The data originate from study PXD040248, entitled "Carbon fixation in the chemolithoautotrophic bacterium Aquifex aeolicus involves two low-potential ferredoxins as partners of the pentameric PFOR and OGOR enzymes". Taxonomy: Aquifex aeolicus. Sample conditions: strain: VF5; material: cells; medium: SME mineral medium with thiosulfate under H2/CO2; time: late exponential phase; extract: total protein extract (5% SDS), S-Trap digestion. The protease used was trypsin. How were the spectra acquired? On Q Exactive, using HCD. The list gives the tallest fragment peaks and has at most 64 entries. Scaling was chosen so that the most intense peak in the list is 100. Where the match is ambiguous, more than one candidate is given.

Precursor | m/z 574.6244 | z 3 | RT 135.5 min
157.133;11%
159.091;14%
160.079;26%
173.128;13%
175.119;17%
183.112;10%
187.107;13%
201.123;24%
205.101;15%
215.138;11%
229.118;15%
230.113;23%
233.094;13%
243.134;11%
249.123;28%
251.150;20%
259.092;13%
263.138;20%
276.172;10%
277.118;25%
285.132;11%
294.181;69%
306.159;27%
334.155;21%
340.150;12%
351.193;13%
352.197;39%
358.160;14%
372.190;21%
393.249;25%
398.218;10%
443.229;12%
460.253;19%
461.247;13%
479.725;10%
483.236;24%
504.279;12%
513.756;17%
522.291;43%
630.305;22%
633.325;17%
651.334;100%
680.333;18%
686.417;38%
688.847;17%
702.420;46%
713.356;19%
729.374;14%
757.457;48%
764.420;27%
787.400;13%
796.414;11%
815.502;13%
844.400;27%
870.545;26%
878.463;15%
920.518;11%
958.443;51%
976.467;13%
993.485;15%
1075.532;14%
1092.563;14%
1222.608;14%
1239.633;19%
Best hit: MTLHFVDNLEEVFK, probability 0.99
Theoretical neutral mass: 1720.8494 Da
Matched intensity: 59%
Organism: Aquifex aeolicus
Residues the ladder does not order: M1-T2, F13-K14
Explained peaks:
201.123 → int(EV-CO)
205.101 → a2
215.138 → int(TL)
229.118 → int(EV)
233.094 → b2
243.134 → int(LE)
251.150 → int(LH)
259.092 → int(EE)
276.172 → y2-H2O
285.132 → int(HF)
294.181 → y2
340.150 → int(EEV-H2O)
352.197 → int(TLH)
358.160 → int(EEV)
393.249 → y3
398.218 → int(LHF)
479.725 → b8^2+
483.236 → b4
504.279 → y4-H2O
522.291 → y4
630.305 → b5
633.325 → y5-H2O
651.334 → y5
680.333 → y11-NH3^2+
688.847 → y11^2+
729.374 → b6
764.420 → y6
787.400 → y13-NH3^2+
844.400 → b7
878.463 → y7
958.443 → b8
976.467 → y8-NH3
993.485 → y8
1075.532 → y9-NH3
1092.563 → y9
1222.608 → y10-NH3
1239.633 → y10
Looks chimeric with: EFLALLDAVR, charge 2, m/z 573.83; its peaks: y1 175.119, b2 277.118, y4 460.253, y6 686.417, y7 757.457, y8 870.545